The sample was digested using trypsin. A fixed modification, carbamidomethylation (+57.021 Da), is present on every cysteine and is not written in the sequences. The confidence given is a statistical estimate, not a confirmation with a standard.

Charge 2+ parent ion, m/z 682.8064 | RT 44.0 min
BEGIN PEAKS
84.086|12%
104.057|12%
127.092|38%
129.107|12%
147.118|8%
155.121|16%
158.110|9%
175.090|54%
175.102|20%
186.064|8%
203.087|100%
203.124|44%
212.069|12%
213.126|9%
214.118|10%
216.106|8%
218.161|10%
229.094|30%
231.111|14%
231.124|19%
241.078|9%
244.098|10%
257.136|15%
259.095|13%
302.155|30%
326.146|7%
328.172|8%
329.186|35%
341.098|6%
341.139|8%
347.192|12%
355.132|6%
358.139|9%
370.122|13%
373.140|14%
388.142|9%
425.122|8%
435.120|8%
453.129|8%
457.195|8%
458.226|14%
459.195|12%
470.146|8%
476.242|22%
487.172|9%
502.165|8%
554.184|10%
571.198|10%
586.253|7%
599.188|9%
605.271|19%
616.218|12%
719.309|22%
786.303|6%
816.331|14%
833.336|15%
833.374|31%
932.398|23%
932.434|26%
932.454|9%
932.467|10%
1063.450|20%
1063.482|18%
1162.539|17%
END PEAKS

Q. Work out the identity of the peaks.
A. y3 347.19, y4 476.24, y5 605.27, y6 719.31, y7 833.37, y8 932.43, y9 1063.48, y10 1162.54, b2 203.09, b3 302.16, y3-H2O 329.19, y4-H2O 458.23, y7-NH3 816.33, a2 175.09, internal-VN 214.12, internal-NN 229.09, internal-EE 259.10, internal-NNE 358.14, internal-NEE 373.14

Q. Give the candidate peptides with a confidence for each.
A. AMVMVNNEEEAK
Certainty: 0.99
Alternatives: nothing close

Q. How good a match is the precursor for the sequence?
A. Theory gives m/z 682.8129; the error is then -9.5 ppm.

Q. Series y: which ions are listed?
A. y3, y4, y5, y6, y7, y8, y9 and y10.

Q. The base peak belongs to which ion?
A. m/z: 203.087 | Ion: b2 | Description: the first 2 residues (AM), charge 1+

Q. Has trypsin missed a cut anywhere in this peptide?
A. No missed sites.